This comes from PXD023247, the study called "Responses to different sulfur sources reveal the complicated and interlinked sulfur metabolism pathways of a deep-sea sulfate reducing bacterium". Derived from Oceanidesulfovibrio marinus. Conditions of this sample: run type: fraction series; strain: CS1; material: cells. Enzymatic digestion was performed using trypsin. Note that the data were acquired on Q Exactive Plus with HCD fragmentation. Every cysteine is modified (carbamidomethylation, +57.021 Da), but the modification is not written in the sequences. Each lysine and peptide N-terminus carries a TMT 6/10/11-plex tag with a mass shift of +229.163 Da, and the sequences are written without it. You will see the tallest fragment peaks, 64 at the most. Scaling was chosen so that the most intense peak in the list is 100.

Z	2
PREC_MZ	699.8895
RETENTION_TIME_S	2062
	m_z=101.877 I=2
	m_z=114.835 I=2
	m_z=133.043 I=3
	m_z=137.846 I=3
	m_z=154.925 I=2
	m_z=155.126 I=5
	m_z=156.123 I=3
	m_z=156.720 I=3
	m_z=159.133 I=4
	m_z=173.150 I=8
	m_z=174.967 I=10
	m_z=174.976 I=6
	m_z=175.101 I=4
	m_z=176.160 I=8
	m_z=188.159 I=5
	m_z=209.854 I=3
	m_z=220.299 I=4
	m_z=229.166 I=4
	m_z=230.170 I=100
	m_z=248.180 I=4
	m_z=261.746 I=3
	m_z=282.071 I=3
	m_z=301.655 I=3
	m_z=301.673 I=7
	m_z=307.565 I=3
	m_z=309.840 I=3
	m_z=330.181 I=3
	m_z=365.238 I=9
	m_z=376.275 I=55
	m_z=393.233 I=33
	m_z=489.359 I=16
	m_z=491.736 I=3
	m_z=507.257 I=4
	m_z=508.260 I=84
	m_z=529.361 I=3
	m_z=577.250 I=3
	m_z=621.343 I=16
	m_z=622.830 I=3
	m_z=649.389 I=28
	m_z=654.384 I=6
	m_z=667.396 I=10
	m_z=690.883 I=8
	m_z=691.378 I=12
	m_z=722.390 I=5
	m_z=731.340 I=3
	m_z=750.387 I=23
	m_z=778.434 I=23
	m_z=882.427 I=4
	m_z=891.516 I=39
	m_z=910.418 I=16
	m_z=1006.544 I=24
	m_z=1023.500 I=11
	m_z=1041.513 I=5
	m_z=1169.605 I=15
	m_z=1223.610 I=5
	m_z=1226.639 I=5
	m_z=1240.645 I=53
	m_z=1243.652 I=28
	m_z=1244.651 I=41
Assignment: YDIECIK 0.99
Elemental formula: C57[13C]8H105N11[15N]2O18S
Calculated monoisotopic mass: 1397.7630 Da
Share of listed intensity explained: 64%
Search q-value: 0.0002
Order taken from the database: none
Identified fragments:
  230.170 intact tag
  508.260 b2
  376.275 y1
  891.516 y5
  393.233 b1
  649.389 y3
  1006.544 y6
  778.434 y4
  750.387 b4
  910.418 b5
  621.343 b3
  489.359 y2
  691.378 parent-NH3 2+
  1023.500 b6
  365.238 a1
  690.883 parent-H2O 2+
  722.390 a4
  882.427 a5
  133.043 imm(C(cam))